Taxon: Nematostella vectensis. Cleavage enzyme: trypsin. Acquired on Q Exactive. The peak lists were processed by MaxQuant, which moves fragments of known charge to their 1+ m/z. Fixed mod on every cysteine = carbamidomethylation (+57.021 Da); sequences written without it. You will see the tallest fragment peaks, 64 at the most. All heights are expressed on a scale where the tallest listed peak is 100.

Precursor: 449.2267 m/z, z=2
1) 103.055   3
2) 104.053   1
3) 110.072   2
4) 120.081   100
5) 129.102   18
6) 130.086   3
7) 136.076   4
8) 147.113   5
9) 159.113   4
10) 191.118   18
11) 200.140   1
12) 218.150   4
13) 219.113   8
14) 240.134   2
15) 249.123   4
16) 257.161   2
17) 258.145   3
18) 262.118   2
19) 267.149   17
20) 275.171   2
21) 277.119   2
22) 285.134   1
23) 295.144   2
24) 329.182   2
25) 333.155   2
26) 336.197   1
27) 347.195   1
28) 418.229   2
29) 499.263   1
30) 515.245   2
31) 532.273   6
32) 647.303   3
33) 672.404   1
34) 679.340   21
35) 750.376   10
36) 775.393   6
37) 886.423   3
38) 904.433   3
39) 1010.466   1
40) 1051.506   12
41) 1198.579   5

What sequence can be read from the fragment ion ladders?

A precursor at m/z 449.2267 with charge 2+ means a neutral mass of 896.439 Da.

Series: y; read from: C-terminus; start: water plus a proton (19.018):
y1 147.113: +128.095 = K
y2 218.150: +71.037 = A
y3 347.195: +129.045 = E
y4 418.229: +71.034 = A
y5 532.273: +114.044 = N
y6 679.340: +147.067 = F
y7 750.376: +71.036 = A
How far from the last y ion to MH+? 147.07 = F

Calculated mass 896.439 Da; matched peptide FAFNAEAK.

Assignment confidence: 99%
Matched peaks: 120.08 -> F immonium; 679.34 -> y6; 191.12 -> a2; 129.10 -> y1-H2O; 750.38 -> y7; 219.11 -> b2; 532.27 -> y5; 147.11 -> y1; 218.15 -> y2; 130.09 -> y1-NH3; 418.23 -> y4; 515.25 -> y5-NH3; 262.12 -> int(FN); 329.18 -> y3-H2O; 333.16 -> int(AFN); 200.14 -> y2-H2O; 347.20 -> y3